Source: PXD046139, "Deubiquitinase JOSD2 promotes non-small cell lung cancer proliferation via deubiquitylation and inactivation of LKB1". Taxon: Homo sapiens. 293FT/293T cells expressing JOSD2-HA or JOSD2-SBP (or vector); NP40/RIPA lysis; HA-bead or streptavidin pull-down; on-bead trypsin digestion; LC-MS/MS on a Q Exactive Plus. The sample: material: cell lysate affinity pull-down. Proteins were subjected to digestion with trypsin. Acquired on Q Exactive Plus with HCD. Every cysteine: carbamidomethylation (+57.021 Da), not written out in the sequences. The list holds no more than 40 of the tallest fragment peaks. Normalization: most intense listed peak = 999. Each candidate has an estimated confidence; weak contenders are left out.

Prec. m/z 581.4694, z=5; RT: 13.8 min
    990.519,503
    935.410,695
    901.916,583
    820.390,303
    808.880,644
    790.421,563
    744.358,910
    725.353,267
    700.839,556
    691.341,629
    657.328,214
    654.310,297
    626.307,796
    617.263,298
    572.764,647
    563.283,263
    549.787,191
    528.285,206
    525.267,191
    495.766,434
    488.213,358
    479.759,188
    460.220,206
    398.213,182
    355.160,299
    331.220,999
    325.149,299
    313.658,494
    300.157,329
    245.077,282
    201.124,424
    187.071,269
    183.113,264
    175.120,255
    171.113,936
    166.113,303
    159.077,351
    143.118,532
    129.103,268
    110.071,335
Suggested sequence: VAEPGAEATSSTGEESGSEHPPAVPMHNK
How sure: 90%
PTMs: none; Molecular formula: C120H187N35O47S; Monoisotopic mass: 2902.3039 Da; Precursor mass error: +2.3 ppm; From protein: Ribosomal RNA processing protein 1 homolog B (RRP1B, Q14684); Residues: 443-471; Organism: Homo sapiens; Measured neutral mass: 2902.311 Da; Stretches of unproven order: P4-A6, T9-T12, G13-E14, G17-H20, P21-V24, P25-M26, H27-K29
Matched peaks:
y3	398.213
y5	626.307
y5^2	313.658
y9	990.519
y9^2	495.766
y13^2	700.839
y14^2	744.358
y15^2	808.880
y17^2	901.916
y28^3	935.410
b2	171.113
b3	300.157
b6	525.267
b7	654.310
b8	725.353
y1-18	129.103
a2	143.118
internal TG	159.077
internal GE	187.071
internal AEPG	355.160
immonium H	110.071